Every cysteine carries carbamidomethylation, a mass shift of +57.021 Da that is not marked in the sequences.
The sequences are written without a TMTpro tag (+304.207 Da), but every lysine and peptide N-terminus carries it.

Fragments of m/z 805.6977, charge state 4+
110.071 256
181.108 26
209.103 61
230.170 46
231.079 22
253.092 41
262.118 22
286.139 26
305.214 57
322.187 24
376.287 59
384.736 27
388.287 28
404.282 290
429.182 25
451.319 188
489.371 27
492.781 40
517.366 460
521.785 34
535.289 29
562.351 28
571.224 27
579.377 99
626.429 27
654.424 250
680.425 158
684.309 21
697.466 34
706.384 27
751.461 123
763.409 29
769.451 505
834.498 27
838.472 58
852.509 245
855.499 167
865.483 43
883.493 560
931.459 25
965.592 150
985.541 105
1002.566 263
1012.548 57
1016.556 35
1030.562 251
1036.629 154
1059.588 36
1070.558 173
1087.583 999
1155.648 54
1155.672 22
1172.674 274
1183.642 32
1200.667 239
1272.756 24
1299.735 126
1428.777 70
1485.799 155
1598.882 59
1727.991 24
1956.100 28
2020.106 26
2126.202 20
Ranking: {"VIHDNFGIVEGLM[+15.9949]TTVHAITATQK": "99%"}
Mods: oxidation on M13
Theoretical neutral mass: 3218.7619 Da
Mass error: -0.1 ppm
Share of listed intensity explained: 92%
Bond coverage: 20 of 23
Order not fixed by the main ion series: M13-T15, V16-H17
Ion assignments: 110.071 is imm H, 181.108 is internal HA-CO, 209.103 is internal HA, 253.092 is internal HD, 262.118 is internal NF, 286.139 is internal VEG, 305.214 is tag ion, 322.187 is internal HAI, 376.287 is a1, 404.282 is b1, 451.319 is y1, 489.371 is a2, 517.366 is b2, 535.289 is b7-H2O^2+, 562.351 is y2-NH3, 579.377 is y2, 626.429 is a3, 654.424 is b3, 680.425 is y3, 706.384 is b10-NH3^2+, 751.461 is y4, 769.451 is b4, 834.498 is y5-H2O, 852.509 is y5, 855.499 is a5, 865.483 is b5-H2O, 883.493 is b5, 965.592 is y6, 1002.566 is a6, 1012.548 is b6-H2O, 1030.562 is b6, 1036.629 is y7, 1059.588 is a7, 1070.558 is b7-NH3, 1087.583 is b7, 1155.672 is y8-H2O, 1172.674 is a8, 1183.642 is b8-NH3, 1200.667 is b8, 1272.756 is y9, 1299.735 is b9, 1428.777 is b10, 1485.799 is b11, 1598.882 is b12, 1727.991 is y14-CH4SO, 1956.100 is y16-CH4SO, 2020.106 is y16, 2126.202 is y18-CH4SO

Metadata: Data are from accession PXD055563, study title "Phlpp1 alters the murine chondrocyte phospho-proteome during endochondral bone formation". The specimen is from Mus musculus. Sample details: material: chondrocytes; extract: total protein (unenriched); fraction: 10. Enzyme used for proteolysis: trypsin. The experiment used Orbitrap Fusion Lumos as its mass spectrometer.